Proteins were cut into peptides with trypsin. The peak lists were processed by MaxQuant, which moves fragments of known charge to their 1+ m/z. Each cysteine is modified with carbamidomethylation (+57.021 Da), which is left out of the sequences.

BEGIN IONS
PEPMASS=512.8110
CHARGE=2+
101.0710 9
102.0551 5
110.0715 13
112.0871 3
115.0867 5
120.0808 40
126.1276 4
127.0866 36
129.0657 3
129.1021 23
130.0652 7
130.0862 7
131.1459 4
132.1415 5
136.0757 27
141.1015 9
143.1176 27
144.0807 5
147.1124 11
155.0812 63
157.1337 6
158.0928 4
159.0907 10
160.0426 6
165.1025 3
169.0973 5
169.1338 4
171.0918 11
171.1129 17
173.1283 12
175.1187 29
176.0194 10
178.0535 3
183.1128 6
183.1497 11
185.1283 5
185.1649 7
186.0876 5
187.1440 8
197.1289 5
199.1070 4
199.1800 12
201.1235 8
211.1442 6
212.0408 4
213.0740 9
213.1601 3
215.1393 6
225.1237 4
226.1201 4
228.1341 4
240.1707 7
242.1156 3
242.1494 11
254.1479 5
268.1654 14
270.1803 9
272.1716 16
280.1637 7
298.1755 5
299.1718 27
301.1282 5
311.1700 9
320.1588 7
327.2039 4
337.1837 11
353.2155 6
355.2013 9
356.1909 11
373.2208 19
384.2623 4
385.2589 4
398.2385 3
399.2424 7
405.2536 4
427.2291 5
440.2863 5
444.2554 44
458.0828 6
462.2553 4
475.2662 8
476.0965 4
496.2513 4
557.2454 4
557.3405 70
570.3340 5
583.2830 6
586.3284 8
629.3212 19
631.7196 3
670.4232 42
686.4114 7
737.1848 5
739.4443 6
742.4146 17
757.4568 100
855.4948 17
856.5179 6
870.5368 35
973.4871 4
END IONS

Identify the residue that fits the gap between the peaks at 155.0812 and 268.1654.
Spacing 113.0842 -> leucine or isoleucine (L/I), residue mass 113.0841.

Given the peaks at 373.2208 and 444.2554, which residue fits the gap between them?
A gap of 71.0346 fits alanine (A), residue mass 71.0371.

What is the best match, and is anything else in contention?
1. GPLSLLAPTR (99%)

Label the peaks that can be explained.
  175.1187 y1
  373.2208 y3
  444.2554 y4
  557.3405 y5
  670.4232 y6
  757.4568 y7
  870.5368 y8
  155.0812 b2
  268.1654 b3
  355.2013 b4
  158.0928 y1-NH3
  356.1909 y3-NH3
  427.2291 y4-NH3
  327.2039 y6-NH3(2+)
  739.4443 y7-H2O
  337.1837 b4-H2O
  127.0866 a2
  240.1707 a3
  141.1015 AP-CO internal
  157.1337 LA-CO internal
  169.0973 AP internal
  171.1129 PT-CO internal
  173.1283 LS-CO internal
  183.1128 LS-H2O internal
  183.1497 PL-CO internal
  185.1283 LA internal
  199.1070 PT internal
  201.1235 LS internal
  211.1442 PL internal
  280.1637 PLS-H2O internal
  298.1755 PLS internal
  112.0871 R-NH3 immonium

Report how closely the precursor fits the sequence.
The expected m/z is 512.8111, making the error -0.2 ppm.

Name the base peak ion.
The annotation at m/z 757.4568 is y7, which stands for the last 7 residues (SLLAPTR), charge 1+.

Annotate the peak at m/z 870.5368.
m/z 870.5368: y8, the last 8 residues (LSLLAPTR), charge 1+.